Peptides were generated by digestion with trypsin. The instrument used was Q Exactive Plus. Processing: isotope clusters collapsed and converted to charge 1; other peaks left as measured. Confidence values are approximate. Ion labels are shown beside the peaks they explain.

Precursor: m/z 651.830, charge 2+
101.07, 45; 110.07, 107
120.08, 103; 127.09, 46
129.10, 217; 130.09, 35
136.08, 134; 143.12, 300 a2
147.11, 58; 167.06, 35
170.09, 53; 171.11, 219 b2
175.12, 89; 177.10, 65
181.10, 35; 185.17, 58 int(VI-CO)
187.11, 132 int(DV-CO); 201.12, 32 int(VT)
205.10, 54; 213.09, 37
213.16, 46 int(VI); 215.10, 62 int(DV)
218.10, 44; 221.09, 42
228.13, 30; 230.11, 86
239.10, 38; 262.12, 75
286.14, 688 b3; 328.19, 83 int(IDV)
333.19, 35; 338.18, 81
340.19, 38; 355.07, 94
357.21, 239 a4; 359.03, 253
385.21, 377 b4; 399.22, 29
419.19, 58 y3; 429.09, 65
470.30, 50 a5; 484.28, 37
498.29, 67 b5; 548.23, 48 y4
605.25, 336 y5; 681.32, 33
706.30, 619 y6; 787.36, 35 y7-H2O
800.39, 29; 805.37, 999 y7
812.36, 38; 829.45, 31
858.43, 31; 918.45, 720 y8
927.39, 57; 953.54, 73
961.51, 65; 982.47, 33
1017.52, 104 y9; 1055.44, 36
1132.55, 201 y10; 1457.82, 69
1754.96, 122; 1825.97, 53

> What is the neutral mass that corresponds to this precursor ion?
1301.645 Da, calculated as (m/z − 1.00728) × 2.

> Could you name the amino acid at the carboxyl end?
Glutamate (E)

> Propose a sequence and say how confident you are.
GIDVIVTGERDE, 0.99

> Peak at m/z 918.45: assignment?
The peak at m/z 918.45 comes from y8, that is, the last 8 residues (IVTGERDE), charge 1+.

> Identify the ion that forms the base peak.
m/z 805.37 represents y7, namely the last 7 residues (VTGERDE), charge 1+.